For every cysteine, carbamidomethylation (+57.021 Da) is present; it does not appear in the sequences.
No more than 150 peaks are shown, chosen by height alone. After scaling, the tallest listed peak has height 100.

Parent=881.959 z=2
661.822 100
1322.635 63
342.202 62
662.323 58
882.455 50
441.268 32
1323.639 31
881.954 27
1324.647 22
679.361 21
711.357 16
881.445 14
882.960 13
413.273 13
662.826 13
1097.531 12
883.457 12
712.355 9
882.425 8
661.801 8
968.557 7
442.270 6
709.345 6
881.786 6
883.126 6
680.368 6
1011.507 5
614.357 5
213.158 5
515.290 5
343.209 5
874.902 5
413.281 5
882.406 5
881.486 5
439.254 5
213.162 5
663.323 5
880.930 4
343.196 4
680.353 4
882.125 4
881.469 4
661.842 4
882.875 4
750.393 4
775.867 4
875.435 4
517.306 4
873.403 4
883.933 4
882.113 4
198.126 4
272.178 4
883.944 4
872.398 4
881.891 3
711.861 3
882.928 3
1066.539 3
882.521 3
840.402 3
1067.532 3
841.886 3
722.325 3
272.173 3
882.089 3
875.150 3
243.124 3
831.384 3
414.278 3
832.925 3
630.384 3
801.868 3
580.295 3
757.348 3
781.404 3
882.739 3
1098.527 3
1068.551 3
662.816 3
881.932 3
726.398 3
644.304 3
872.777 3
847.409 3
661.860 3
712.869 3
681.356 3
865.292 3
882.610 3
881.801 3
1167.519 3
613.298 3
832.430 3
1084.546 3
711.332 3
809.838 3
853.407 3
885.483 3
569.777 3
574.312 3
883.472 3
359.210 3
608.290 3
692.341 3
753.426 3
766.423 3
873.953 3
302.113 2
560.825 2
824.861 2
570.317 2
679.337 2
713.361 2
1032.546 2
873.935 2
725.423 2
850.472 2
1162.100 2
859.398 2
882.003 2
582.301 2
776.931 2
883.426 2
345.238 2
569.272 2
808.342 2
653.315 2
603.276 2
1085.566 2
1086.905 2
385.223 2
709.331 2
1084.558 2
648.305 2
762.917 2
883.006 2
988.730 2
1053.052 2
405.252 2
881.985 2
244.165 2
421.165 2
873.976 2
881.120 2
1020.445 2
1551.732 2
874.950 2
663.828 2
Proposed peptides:
  VLEVPQSETTPFYPR, 99%
Formula: C81H123N19O25
Cleavages seen: 10 of 14
Source protein: GDP-mannose 4,6-dehydratase (gmd, A0ABY6HZN3)
Position in protein: 143-157
Taxon: Candidatus Lokiarchaeum
Explained peaks:
mz,ion
661.822,y11^2
1322.635,y11
342.202,b3
662.323,y11^2 isotope
441.268,b4
1323.639,y11 isotope
881.954,p^2
1324.647,y11 2nd isotope
679.361,y5
711.357,y12^2
413.273,a4
662.826,y11^2 2nd isotope
1097.531,y9
442.270,b4 isotope
680.368,y5 isotope
439.254,internal LEVP
213.162,b2
663.323,y11^2 3rd isotope
775.867,y13^2
711.861,y12^2 isotope
1066.539,b10-H2O
272.173,y2
414.278,a4 isotope
832.925,y14^2 isotope
1098.527,y9 isotope
613.298,y10^2
832.430,y14^2
1084.546,b10
753.426,b7
725.423,a7
582.301,y4
653.315,y11-NH3^2

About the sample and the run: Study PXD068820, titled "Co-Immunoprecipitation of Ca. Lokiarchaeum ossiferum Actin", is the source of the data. Species sampled: Candidatus Lokiarchaeum ossiferum. The sample: material: formaldehyde-crosslinked cell lysate; treatment: IgG beads (control); extract: immunoprecipitation, on-bead digest. The protease here was trypsin. Tandem mass spectra were obtained on timsTOF HT.